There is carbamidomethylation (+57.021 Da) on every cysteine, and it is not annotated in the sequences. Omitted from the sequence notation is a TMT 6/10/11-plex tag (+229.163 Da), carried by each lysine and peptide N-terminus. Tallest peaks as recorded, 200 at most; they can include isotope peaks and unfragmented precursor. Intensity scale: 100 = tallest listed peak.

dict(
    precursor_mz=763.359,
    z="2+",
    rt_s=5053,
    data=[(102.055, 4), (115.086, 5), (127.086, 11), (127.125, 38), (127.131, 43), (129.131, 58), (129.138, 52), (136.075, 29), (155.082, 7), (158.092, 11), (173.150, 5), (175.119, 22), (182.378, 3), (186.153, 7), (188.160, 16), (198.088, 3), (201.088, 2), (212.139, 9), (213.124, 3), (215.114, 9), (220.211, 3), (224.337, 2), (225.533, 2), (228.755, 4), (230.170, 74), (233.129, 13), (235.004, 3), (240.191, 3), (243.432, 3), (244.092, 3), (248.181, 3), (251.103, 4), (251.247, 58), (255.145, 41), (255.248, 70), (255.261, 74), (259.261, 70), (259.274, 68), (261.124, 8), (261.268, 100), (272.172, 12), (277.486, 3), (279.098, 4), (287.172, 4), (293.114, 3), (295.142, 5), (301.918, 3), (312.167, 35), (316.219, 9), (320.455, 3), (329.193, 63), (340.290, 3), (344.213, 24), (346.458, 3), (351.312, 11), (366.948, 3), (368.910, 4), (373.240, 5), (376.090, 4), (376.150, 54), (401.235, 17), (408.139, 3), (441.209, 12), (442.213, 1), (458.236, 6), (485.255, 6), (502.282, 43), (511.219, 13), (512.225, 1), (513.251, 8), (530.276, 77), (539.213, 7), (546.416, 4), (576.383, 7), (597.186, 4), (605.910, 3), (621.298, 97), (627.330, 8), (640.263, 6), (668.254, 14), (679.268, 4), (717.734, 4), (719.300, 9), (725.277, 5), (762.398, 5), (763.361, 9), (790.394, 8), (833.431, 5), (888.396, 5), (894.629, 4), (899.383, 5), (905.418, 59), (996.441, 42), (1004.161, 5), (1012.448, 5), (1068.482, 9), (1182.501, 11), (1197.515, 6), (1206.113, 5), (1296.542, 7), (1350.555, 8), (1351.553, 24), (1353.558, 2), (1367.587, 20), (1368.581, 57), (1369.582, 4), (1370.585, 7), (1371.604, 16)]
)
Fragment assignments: y1+ +R 175.119; y2+ +P 272.172; y3+ +G 329.193; y4+ +E 458.236; y5+ +Y 621.298; y7+ +YD 899.383; y8+ +P 996.441; y10+ +GE 1182.501; b1+ +N 344.213; b2+ +G 401.235; b3+ +E 530.276; b4+ +P 627.330; b5+ +Y 790.394; b6+ +D 905.418; b7+ +Y 1068.482; b8+ +E 1197.515; y1-NH3+ 158.092; y2-NH3+ 255.145; y3-NH3+ 312.167; y4-NH3+ 441.209; y6-NH3+ 719.300; b3-NH3+ 513.251; b6-NH3+ 888.396; a1+ 316.219; a2+ 373.240; a3+ 502.282; a5+ 762.398; p++ 763.361; int GP-CO 127.086; int GP 155.082; int PY-CO 233.129; int YD-CO 251.103; int PY 261.124; int YD 279.098; int YE 293.114; int PYD 376.150; int DYE 408.139; int PYDY 539.213; int PYDYE 668.254; int PYDYEG 725.277; imm E 102.055; imm Y 136.075; whole tag 230.170; reporter 127.125; reporter 127.131; reporter 129.131; reporter 129.138; y4-NH3+ isotope 442.213
ID: NGEPYDYEGPR
Match probability: 0.99
Alternatives: none in contention
Mods: only the fixed ones | Explained intensity: 58% | Backbone bonds with an ion: 10 of 10 | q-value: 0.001 | Source protein: Protein disulfide-isomerase (MGAL_10B042352, A0A8B6BL85) | Residues: 121-131 | Species: Mytilus galloprovincialis | Observed mass: 1524.703 Da | Residues the ladder does not order: none

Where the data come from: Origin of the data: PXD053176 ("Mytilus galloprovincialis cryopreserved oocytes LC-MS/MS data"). The sample under study is from Mytilus galloprovincialis. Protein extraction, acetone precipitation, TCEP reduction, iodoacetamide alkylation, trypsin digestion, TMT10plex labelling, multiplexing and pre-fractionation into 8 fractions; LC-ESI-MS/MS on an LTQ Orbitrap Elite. Recorded for this sample: material: oocytes; multiplexed conditions: seawater control, DMSO 1.5 M, ethylene glycol 1.5 M, each cryoprotectant with flash freezing or monitored slow freezing; fraction: 1. The proteins underwent trypsin digestion. MS used: LTQ Orbitrap Elite.